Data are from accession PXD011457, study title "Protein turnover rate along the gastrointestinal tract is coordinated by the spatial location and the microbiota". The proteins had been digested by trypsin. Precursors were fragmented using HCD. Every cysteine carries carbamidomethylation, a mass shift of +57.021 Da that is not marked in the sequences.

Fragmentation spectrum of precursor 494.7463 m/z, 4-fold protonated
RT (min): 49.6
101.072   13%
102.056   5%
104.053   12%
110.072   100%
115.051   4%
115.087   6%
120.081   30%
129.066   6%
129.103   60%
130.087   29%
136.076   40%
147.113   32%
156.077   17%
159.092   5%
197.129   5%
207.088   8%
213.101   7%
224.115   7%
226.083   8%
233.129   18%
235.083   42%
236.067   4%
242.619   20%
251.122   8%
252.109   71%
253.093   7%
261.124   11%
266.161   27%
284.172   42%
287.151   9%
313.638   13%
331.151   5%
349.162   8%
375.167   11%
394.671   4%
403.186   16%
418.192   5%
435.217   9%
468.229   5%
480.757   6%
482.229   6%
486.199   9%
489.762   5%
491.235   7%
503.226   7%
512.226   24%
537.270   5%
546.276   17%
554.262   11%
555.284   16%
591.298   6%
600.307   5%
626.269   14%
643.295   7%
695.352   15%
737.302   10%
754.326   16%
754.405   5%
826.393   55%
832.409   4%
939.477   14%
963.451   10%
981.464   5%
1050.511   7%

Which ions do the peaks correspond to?
147.113 (y1), 284.172 (y2), 489.762 (y7²⁺), 555.284 (y8²⁺), 252.109 (b2), 349.162 (b3), 512.226 (b4), 626.269 (b5), 313.638 (b5²⁺), 754.326 (b6), 129.103 (y1-H2O), 130.087 (y1-NH3), 266.161 (y2-H2O), 480.757 (y7-H2O²⁺), 546.276 (y8-H2O²⁺), 235.083 (b2-NH3), 331.151 (b3-H2O), 737.302 (b6-NH3), 224.115 (a2), 233.129 (internal PY-CO), 253.093 (internal DH), 261.124 (internal PY), 375.167 (internal PYN), 435.217 (internal MFR), 503.226 (internal PYNQ), 101.072 (immonium Q), 104.053 (immonium M), 110.072 (immonium H), 120.081 (immonium F), 136.076 (immonium Y)

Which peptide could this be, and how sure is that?
- NHPYNQIMFRYLDHK, 99%

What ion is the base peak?
Peak at m/z 110.072, assigned immonium H: the immonium ion of histidine.

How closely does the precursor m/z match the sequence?
A theoretical m/z of 494.7453 puts the error at +1.9 ppm.

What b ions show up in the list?
b2, b3, b4, b5 and b6.

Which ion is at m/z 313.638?
m/z 313.638, ion b5²⁺, the first 5 residues (NHPYN), charge 2+.